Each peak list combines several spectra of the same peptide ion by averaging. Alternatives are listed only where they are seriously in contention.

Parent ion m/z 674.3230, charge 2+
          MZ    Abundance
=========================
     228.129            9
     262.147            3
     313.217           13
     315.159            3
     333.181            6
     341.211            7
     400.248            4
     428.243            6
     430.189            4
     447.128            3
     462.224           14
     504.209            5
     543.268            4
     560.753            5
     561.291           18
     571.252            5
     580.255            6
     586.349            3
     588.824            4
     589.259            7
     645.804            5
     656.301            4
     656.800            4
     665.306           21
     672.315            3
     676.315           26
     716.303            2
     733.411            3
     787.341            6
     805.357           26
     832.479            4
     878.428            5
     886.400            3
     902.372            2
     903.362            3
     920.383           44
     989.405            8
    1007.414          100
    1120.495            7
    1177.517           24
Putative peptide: GLGLSDEDVEASR
How sure: very high
Modified residues: none
Formula: C54H90N16O24
Theoretical neutral mass: 1346.6314 Da
Explained intensity: 91%
Residues the ladder does not order: S12-R13
Ions assigned: 228.129 -> b3+, 262.147 -> y2+, 313.217 -> a4+, 333.181 -> y3+, 341.211 -> b4+, 400.248 -> a5+, 428.243 -> b5+, 447.128 -> internal SDED, 462.224 -> y4+, 504.209 -> y9++, 543.268 -> b6+, 560.753 -> y10++, 561.291 -> y5+, 580.255 -> y11-H2O++, 589.259 -> y11++, 645.804 -> y12++, 665.306 -> precursor-H2O++, 672.315 -> b7+, 676.315 -> y6+, 787.341 -> b8+, 805.357 -> y7+, 886.400 -> b9+, 902.372 -> y8-H2O+, 903.362 -> y8-NH3+, 920.383 -> y8+, 989.405 -> y9-H2O+, 1007.414 -> y9+, 1120.495 -> y10+, 1177.517 -> y11+

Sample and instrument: Biological source: Zea mays. The spectra were recorded with CID fragmentation.